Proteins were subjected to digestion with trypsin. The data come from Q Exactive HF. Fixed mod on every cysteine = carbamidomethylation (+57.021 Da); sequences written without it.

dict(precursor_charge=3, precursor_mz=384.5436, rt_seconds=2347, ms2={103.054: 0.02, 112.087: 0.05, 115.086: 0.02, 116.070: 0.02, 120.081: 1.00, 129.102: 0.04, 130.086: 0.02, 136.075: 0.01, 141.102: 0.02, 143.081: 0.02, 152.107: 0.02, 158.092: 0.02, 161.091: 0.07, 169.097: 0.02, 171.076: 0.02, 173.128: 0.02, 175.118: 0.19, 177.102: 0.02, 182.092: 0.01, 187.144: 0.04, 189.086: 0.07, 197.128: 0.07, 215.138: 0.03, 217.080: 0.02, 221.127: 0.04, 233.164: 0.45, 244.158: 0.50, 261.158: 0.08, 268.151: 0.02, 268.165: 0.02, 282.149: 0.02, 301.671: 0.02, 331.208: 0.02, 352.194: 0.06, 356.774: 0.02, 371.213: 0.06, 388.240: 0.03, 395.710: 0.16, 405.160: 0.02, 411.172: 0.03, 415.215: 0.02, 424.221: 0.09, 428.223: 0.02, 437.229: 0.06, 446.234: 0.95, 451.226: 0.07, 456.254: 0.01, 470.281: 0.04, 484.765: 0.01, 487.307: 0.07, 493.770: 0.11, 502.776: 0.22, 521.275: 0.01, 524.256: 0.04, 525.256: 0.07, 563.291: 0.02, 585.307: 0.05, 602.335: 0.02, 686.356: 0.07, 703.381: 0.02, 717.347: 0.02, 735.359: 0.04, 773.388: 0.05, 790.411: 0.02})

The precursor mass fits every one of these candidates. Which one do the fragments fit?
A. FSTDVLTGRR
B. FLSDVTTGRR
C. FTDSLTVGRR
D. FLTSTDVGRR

The answer is D, FLTSTDVGRR. The b and y ion matches total 3 for A, 5 for B, 5 for C and 13 for D.

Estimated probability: 0.99
Assignments:
175.118 → y1
388.240 → y3
487.307 → y4
244.158 → y4^2+
602.335 → y5
301.671 → y5^2+
703.381 → y6
352.194 → y6^2+
790.411 → y7
395.710 → y7^2+
446.234 → y8^2+
502.776 → y9^2+
261.158 → b2
158.092 → y1-NH3
371.213 → y3-NH3
470.281 → y4-NH3
585.307 → y5-NH3
686.356 → y6-NH3
773.388 → y7-NH3
437.229 → y8-H2O^2+
493.770 → y9-H2O^2+
233.164 → a2
161.091 → internal TS-CO
171.076 → internal TS-H2O
187.144 → internal LT-CO
189.086 → internal TS
197.128 → internal LT-H2O
215.138 → internal LT
217.080 → internal TD
405.160 → internal TSTD
428.223 → internal DVGR
112.087 → R-NH3 immonium
120.081 → F immonium